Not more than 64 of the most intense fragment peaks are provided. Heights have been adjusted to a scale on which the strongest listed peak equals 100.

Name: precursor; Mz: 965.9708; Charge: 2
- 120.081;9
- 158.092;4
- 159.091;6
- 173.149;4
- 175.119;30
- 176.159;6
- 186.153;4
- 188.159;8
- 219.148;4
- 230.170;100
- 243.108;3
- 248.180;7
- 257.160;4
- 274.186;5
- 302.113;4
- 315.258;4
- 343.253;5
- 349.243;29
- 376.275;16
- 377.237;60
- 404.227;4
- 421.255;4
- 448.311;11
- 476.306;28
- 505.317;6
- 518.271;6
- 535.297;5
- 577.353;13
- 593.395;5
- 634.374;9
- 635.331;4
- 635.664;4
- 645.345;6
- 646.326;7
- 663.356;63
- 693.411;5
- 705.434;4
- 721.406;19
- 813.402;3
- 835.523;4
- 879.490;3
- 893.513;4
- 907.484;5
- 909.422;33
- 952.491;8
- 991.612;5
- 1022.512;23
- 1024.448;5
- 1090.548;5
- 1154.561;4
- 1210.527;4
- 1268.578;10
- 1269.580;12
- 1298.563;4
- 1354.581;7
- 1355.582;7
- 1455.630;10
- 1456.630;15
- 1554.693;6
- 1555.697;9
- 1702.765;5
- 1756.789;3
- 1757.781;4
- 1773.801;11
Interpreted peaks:
175.12 y1 +R
274.19 y2 +V
421.26 y3 +F
535.30 y4 +N
663.36 y5 +Q
909.42 y7 +MD
1024.45 y8 +D
1210.53 y9 +W
1354.58 y11 +GS
1455.63 y12 +T
1554.69 y13 +V
377.24 b1 +(tmt)-F
476.31 b2 +V
577.35 b3 +T
634.37 b4 +G
721.41 b5 +S
907.48 b6 +W
1022.51 b7 +D
1268.58 b9 +MD
158.09 y1-NH3
257.16 y2-NH3
404.23 y3-NH3
518.27 y4-NH3
646.33 y5-NH3
349.24 a1
448.31 a2
693.41 a5
879.49 a6
243.11 internal QN
302.11 internal WD
120.08 F immonium
159.09 W immonium
230.17 cleaved tag
1269.58 b9 M+1
1355.58 y11 M+1
1456.63 y12 M+1
1555.70 y13 M+1
ID: (tmt)-FVTGSWDMDQNFVR
ID confidence: 99%
Competing matches: none
PTMs: a TMT 6/10/11-plex tag on the N-terminus
Precursor mass error: +1.3 ppm
Matched intensity: 80%
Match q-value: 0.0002
Observed mass: 1929.927 Da

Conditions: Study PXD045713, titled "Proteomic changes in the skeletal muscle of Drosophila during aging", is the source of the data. Species sampled: Drosophila melanogaster. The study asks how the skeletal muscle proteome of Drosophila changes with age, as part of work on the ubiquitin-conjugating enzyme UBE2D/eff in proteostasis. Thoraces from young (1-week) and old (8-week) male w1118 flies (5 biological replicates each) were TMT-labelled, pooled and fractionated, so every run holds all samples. Sample conditions: run type: fraction series; strain: w1118; material: thorax (skeletal muscle), male; mixed conditions: age 1 week and 8 weeks; fraction: 1. Proteolysis: trypsin. Mass spectrometer Orbitrap Fusion, fragmentation HCD.